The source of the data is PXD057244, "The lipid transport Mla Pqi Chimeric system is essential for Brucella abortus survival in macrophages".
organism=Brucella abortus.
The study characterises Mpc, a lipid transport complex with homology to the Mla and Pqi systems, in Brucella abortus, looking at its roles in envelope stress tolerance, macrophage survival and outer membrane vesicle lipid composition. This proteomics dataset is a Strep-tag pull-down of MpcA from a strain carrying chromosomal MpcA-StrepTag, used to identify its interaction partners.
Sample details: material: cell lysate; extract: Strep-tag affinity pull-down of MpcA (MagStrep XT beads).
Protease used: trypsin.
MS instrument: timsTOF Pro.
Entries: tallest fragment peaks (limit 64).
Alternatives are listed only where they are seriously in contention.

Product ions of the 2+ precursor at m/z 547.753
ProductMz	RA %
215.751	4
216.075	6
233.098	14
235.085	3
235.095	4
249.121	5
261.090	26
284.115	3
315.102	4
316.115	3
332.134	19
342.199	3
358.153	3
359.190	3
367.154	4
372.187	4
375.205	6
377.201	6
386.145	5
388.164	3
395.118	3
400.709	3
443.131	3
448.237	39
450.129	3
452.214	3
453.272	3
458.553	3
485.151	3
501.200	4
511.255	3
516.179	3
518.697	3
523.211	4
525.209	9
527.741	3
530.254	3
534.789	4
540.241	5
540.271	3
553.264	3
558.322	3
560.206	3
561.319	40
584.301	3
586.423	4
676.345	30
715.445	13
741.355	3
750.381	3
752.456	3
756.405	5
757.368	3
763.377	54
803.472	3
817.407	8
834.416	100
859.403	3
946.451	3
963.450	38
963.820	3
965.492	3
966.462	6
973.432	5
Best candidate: MEASDLAAMR
P(correct): 99%
PTMs: none; Chemical formula: C43H75N13O16S2; Matched intensity: 60%; Bonds covered: 7 of 9; Measured neutral mass: 1093.491 Da
Ion assignments: y8+ (834.416), y7+ (763.377), y5+ (561.319), y4+ (448.237), y9+ (963.450), y6+ (676.345), b2+ (261.090), a2+ (233.098), y3+ (377.201), b5-H2O+ (516.179)